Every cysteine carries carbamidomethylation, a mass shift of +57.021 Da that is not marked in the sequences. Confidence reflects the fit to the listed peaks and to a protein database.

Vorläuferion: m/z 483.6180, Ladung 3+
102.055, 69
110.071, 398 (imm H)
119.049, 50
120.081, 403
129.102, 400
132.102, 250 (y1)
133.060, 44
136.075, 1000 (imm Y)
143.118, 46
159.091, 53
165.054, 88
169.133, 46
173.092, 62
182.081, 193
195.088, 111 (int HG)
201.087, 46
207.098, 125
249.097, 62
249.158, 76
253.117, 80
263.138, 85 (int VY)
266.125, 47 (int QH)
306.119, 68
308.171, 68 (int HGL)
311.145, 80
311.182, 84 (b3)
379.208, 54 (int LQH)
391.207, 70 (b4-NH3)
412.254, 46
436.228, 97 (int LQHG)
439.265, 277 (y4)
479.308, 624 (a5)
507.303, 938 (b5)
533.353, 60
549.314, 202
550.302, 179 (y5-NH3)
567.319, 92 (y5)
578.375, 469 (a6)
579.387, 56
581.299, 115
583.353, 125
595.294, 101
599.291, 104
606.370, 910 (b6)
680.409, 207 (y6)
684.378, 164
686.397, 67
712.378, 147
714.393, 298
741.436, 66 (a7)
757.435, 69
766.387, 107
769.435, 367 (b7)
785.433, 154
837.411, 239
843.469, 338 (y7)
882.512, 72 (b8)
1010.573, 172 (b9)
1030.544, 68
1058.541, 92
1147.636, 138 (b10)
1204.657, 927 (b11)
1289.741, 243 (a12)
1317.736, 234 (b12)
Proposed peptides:
1) GPRPVVYLQHGLL (confidence 0.99)
Mods: none; Calculated mass: 1447.8300 Da; Precursor error: +1.5 ppm; Explained intensity: 67%; Bond coverage: 9 of 12; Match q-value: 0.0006; Stretches of unproven order: G1-R3, P4-V5

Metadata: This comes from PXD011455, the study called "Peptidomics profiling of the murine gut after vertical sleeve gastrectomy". The sample material stems from Mus musculus. Conditions of this sample: extract: 80% acetonitrile supernatant, HLB solid phase extraction, reduced and alkylated peptides. Note that the peptides were measured with no protease digestion. The data come from Q Exactive.